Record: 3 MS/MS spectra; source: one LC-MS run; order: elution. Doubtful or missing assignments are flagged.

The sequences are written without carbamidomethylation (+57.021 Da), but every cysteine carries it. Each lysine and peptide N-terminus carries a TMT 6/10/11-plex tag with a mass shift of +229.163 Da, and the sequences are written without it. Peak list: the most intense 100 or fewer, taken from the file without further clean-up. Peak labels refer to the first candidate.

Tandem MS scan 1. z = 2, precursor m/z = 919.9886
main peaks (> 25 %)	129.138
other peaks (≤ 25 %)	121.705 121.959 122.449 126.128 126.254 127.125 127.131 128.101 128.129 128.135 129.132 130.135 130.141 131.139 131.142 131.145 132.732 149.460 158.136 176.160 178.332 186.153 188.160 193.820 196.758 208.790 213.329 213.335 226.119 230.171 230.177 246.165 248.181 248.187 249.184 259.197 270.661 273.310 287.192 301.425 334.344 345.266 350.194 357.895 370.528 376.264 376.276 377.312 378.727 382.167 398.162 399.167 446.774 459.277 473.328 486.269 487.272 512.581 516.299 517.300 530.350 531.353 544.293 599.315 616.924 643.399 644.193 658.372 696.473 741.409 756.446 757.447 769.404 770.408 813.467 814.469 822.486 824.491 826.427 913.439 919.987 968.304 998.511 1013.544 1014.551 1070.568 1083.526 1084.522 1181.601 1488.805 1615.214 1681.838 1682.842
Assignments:
376.276	y1 +K
473.328	y2 +P
530.350	y3 +G
643.399	y4 +P[Oxidation]
756.446	y5 +P[Oxidation]
813.467	y6 +G
1013.544	y8 +P[Oxidation]S
1070.568	y9 +G
287.192	b1 +G
487.272	b3 +P[Oxidation]S
544.293	b4 +G
769.404	b6 +PQ
826.427	b7 +G
1083.526	b10 +P[Oxidation]SG
1181.601	y10-NH3
259.197	a1
459.277	a3
516.299	a4
741.409	a6
919.987	precursor 2+
230.171	cleaved tag
126.128	tag reporter
127.125	tag reporter
127.131	tag reporter
128.129	tag reporter
128.135	tag reporter
129.132	tag reporter
129.138	tag reporter
130.135	tag reporter
130.141	tag reporter
131.139	tag reporter
131.142	tag reporter
131.145	tag reporter
517.300	a4 13C
531.353	y3 13C
757.447	y5 13C
770.408	b6 13C
814.469	y6 13C
1014.551	y8 13C
1084.522	b10 13C
Best match: GP[Oxidation]SGPQGP[Oxidation]SGP[Oxidation]P[Oxidation]GPK
Chance of being right: 75%
Other possibilities: other 25%

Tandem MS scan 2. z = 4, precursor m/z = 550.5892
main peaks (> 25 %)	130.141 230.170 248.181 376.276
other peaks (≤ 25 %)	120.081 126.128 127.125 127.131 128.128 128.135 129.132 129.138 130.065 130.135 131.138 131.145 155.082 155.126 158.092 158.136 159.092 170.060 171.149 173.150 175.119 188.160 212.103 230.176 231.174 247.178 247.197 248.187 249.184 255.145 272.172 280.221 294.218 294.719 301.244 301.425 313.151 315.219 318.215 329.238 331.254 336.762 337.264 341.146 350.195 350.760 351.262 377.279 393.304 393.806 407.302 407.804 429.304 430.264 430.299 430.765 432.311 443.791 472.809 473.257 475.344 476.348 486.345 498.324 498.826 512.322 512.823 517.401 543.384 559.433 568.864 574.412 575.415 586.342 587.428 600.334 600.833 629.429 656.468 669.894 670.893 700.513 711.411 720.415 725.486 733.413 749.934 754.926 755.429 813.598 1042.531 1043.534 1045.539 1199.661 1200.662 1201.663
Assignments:
175.119	y1 +R
272.172	y2 +P
629.429	y3 +K
315.219	y3 2+
430.264	y5 2+ +TE
1199.661	y9
600.334	y9 2+
587.428	b1 +K
294.218	b1 2+
700.513	b2 +I
350.760	b2 2+
813.598	b3 +I
407.302	b3 2+
158.092	y1-NH3
255.145	y2-NH3
568.864	b6-NH3 2+
559.433	a1
212.103	internal-PGG
341.146	internal-PGGE
159.092	imm(W)
230.170	cleaved tag
126.128	tag reporter
127.125	tag reporter
127.131	tag reporter
128.128	tag reporter
128.135	tag reporter
129.132	tag reporter
129.138	tag reporter
130.135	tag reporter
130.141	tag reporter
131.138	tag reporter
131.145	tag reporter
231.174	cleaved tag 13C
294.719	b1 2+ 13C
351.262	b2 2+ 13C
407.804	b3 2+ 13C
430.765	y5 2+ 13C
600.833	y9 2+ 13C
1200.662	y9 13C
1201.663	y9 13C2
Best match: KIIWPGGETEKPR at M+1
Chance of being right: 99%
Calculated mass: 2197.3192 Da; Protein's organism: Mus musculus; Order not fixed by the main ion series: P5-E8, T9-E10

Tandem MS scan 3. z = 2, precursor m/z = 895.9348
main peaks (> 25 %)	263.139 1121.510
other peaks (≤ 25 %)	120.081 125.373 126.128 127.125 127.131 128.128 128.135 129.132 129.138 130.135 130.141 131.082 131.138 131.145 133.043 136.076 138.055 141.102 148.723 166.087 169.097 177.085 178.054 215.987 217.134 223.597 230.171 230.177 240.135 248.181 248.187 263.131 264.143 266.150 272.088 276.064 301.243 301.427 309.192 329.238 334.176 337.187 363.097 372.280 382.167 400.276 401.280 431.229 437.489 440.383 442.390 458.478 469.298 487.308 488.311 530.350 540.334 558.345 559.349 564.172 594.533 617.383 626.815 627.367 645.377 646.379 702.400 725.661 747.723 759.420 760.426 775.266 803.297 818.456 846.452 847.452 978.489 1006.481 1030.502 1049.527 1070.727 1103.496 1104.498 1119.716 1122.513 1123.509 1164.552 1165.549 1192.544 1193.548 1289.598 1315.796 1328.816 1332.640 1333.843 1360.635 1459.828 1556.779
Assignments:
166.087	y1 +F
263.139	y2 +P
334.176	y3 +A
431.229	y4 +P
329.238	b1 +V
400.276	b2 +A
487.308	b3 +S
558.345	b4 +A
645.377	b5 +S
702.400	b6 +G
759.420	b7 +G
846.452	b8 +S
1006.481	b9 +C
1121.510	b10 +D
1192.544	b11 +A
1289.598	b12 +P
1360.635	b13 +A
469.298	b3-H2O
540.334	b4-H2O
627.367	b5-H2O
1103.496	b10-H2O
301.243	a1
372.280	a2
530.350	a4
617.383	a5
818.456	a8
978.489	a9
1164.552	a11
1332.640	a13
141.102	internal-AP-CO
169.097	internal-AP
240.135	internal-APA
266.150	internal-PAP
276.064	internal-CD
337.187	internal-APAP
363.097	internal-SCD
120.081	imm(F)
133.043	imm(C(cam))
230.171	cleaved tag
126.128	tag reporter
127.125	tag reporter
127.131	tag reporter
128.128	tag reporter
128.135	tag reporter
129.132	tag reporter
129.138	tag reporter
130.135	tag reporter
130.141	tag reporter
131.138	tag reporter
131.145	tag reporter
264.143	y2 13C
401.280	b2 13C
488.311	b3 13C
559.349	b4 13C
646.379	b5 13C
760.426	b7 13C
847.452	b8 13C
1104.498	b10-H2O 13C
1122.513	b10 13C
1123.509	b10 13C2
1165.549	a11 13C
1193.548	b11 13C
Best match: VASASGGSCDAPAPAPF
Chance of being right: 99%
Calculated mass: 1789.8508 Da; Mass error: +2.4 ppm; Protein's organism: Mus musculus; Order not fixed by the main ion series: none

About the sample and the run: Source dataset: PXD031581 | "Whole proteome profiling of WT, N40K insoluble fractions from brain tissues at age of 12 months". Species sampled: Mus musculus. Experimental condition: run type: fraction series; material: hippocampus; time: 12 months of age; extract: RIPA-insoluble fraction (8 M urea, 2% SDS); tmt mix: wild type and N40K transgenic; fraction: 35. The proteins had been digested by trypsin. Instrument: Q Exactive HF (fragmentation by HCD).